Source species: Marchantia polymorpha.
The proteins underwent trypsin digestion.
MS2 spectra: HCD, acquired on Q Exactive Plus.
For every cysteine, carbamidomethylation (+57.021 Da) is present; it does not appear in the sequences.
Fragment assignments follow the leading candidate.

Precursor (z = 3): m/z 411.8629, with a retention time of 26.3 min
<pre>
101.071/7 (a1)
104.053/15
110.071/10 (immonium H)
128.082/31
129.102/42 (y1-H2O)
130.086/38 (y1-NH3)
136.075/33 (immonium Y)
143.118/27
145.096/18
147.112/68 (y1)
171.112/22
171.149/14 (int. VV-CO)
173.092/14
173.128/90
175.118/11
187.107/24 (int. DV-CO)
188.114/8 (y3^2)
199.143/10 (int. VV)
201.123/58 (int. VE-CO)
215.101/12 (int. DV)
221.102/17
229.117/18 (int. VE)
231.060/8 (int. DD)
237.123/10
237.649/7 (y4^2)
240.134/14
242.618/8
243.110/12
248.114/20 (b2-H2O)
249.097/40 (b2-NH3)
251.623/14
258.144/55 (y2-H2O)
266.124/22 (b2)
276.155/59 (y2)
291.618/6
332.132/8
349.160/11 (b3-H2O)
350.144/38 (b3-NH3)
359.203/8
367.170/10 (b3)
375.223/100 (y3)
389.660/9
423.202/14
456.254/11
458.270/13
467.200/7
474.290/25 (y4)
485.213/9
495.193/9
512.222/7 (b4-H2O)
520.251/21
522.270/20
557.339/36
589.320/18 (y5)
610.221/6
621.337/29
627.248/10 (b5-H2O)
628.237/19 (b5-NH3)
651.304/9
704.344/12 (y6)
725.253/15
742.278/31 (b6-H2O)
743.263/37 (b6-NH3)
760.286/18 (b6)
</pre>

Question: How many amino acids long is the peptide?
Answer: Residue count: 10.

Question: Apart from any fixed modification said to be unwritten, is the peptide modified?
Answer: Nope.

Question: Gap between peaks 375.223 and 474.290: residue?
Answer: With a residue mass of 99.068, valine (V) matches the gap of 99.067.

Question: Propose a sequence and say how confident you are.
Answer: QHTYDDVVEK
Certainty: near certain, 99%

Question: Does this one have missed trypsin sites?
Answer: No.

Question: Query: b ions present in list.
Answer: b2, b3 and b6.

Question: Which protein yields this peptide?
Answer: ubiquitinyl hydrolase 1 (AXG93_2334s1170, A0A176W5H6), residues 834 to 843 (not unique: other genes encoding it, 1).